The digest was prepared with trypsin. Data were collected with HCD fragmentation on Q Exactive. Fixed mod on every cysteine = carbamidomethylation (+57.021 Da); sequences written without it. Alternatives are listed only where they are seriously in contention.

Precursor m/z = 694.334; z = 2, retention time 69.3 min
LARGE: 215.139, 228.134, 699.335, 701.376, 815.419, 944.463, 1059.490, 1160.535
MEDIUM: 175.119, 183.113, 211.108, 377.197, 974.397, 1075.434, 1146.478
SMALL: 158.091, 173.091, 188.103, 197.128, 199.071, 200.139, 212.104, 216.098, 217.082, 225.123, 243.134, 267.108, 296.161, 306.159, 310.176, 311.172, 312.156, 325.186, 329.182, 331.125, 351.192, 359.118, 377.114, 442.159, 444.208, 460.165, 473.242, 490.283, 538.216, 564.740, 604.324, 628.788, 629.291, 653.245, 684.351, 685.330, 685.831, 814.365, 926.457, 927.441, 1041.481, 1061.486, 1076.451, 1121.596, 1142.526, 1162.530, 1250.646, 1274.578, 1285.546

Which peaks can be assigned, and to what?
y1 175.119, y2 306.159, y3 377.197, y4 490.283, y5 604.324, y6 701.376, y6^2+ 351.192, y7 815.419, y8 944.463, y9 1059.490, y10 1160.535, y11 1274.578, b2 228.134, b3 329.182, b4 444.208, y1-NH3 158.091, y6-NH3 684.351, y8-H2O 926.457, y8-NH3 927.441, y9-H2O 1041.481, y10-H2O 1142.526, y11-H2O^2+ 628.788, b2-NH3 211.108, b3-H2O 311.172, b3-NH3 312.156, a2 200.139, p-H2O^2+ 685.330, NT-CO internal 188.103, TD-H2O internal 199.071, NP internal 212.104, NT internal 216.098, TD internal 217.082, PNI internal 325.186, NTD internal 331.125, DEN internal 359.118, NTDE internal 460.165, y11-H2O^2+ 13C 629.291

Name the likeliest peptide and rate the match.
LNTDENPNIAMR
Estimated probability: 99%

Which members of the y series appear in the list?
y1, y2, y3, y4, y5, y6, y7, y8, y9, y10 and y11.

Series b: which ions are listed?
b2, b3 and b4.

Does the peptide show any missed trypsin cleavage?
No site was missed.